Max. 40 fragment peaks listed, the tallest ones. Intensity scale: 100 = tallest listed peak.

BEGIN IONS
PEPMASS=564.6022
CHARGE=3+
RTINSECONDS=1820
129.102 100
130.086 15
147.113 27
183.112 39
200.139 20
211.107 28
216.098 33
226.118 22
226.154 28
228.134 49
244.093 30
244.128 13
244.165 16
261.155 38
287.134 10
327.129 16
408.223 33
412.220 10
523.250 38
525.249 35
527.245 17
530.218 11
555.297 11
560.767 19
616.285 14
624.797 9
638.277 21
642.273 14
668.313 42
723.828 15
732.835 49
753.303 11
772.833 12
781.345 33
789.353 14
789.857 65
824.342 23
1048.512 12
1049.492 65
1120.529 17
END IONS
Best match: LNESQAPKADN[+0.9840]N[+0.9840]FNK
Confidence: confident
Modifications: deamidation on N11 and deamidation on N12
Chemical formula: C71H110N20O28
Calculated monoisotopic mass: 1690.7798 Da
Precursor mass error: +2.9 ppm
Backbone bonds with an ion: 13 of 14
Protein: Immunoglobulin G-binding protein A (spa, P38507)
Protein positions: 146-160
Species: Staphylococcus aureus
Precursor neutral mass: 1690.785 Da
Stretches of unproven order: P7-K8
Fragment matches: [(147.113, "y1"), (261.155, "y2"), (408.223, "y3"), (523.250, "y4"), (638.277, "y5"), (753.303, "y6"), (824.342, "y7"), (1049.492, "y9"), (525.249, "y9^2"), (1120.529, "y10"), (560.767, "y10^2"), (624.797, "y11^2"), (668.313, "y12^2"), (732.835, "y13^2"), (789.857, "y14^2"), (228.134, "b2"), (129.102, "y1-18"), (130.086, "y1-17"), (244.128, "y2-17"), (616.285, "y11-17^2"), (723.828, "y13-18^2"), (781.345, "y14-17^2"), (211.107, "b2-17"), (200.139, "a2"), (216.098, "internal SQ"), (226.154, "internal PK"), (244.093, "internal NE"), (287.134, "internal SQA"), (412.220, "internal PKAD"), (527.245, "internal PKADN[+0.9840]"), (642.273, "internal PKADN[+0.9840]N[+0.9840]")]

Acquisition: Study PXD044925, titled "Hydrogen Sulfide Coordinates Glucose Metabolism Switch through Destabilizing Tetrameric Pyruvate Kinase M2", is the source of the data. Sample source (organism): Homo sapiens. The sample: strain: MDA-MB-231; material: cell lysate; treatment: sodium hydrosulfide (NaHS); dose: 100 nM for 30 min; extract: anti-PKM2 immunoprecipitation. Proteins were cut into peptides with trypsin. MS2 fragmentation method: HCD.